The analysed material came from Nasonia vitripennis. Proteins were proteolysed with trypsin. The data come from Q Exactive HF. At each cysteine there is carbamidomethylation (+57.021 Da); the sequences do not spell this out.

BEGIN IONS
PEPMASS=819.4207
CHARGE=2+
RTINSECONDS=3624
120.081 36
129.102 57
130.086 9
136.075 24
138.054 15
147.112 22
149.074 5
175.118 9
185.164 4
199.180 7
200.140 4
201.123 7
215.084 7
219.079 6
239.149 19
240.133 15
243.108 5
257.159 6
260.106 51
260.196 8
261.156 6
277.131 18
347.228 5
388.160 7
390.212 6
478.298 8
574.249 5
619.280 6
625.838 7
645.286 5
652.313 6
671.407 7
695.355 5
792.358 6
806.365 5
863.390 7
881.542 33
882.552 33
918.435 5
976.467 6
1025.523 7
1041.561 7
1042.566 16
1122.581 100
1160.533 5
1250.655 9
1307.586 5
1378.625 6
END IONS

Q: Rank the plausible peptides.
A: GAMQKPFEEAAFALK (0.99)

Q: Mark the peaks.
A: immonium F = 120.081 | y1-H2O = 129.102 | y1-NH3 = 130.086 | y1 = 147.112 | QK internal = 257.159 | b3 = 260.106 | y2 = 260.196 | b4 = 388.160 | y4 = 478.298 | PFEEA internal = 574.249 | y11++ = 625.838 | b12-H2O++ = 645.286 | y9 = 1025.523 | y10 = 1122.581 | b11 = 1160.533 | y11 = 1250.655 | b12 = 1307.586 | b13 = 1378.625
Probable second peptide in the scan: AM[Oxidation]DNFCPLGPAVVTK (2+, m/z 818.40): b2 = 219.079 | y3 = 347.228 | y7 = 671.407 | y9 = 881.542 | y10 = 1041.561